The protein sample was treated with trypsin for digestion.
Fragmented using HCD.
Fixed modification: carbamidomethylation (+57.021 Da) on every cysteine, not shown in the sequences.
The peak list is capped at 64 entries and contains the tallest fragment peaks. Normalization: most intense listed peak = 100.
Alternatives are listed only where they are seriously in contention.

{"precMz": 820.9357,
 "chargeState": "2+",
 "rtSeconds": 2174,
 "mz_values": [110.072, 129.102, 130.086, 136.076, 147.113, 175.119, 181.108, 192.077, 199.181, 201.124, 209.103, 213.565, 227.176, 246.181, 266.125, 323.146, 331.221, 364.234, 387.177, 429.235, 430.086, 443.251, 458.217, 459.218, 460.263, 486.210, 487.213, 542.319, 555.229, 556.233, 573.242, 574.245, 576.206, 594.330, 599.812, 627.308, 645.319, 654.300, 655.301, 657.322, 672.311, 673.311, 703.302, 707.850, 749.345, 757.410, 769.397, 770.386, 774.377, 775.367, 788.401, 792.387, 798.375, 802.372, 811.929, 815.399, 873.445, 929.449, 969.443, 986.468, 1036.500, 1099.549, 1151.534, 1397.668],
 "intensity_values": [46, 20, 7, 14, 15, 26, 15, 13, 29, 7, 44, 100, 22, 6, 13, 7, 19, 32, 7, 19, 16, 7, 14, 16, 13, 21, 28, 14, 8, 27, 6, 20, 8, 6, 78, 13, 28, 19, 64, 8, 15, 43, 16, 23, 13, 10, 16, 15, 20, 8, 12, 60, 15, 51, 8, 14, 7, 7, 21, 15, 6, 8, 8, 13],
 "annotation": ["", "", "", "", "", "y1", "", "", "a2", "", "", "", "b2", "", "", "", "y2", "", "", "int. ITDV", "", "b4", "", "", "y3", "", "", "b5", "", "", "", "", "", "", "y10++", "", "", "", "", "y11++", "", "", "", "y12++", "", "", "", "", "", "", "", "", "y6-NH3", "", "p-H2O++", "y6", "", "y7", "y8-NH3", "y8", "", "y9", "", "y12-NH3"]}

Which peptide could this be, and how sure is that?
IITDVIGNPEEERR
Assignment confidence: 99%

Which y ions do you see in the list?
y1, y2, y3, y6, y7, y8, y9, y10, y11 and y12.

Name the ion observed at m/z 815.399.
m/z 815.399 is y6: the last 6 residues (PEEERR), charge 1+.

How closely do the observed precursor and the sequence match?
Theory gives m/z 820.9338; the error is then +2.4 ppm.

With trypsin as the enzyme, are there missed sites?
1 missed: after R13.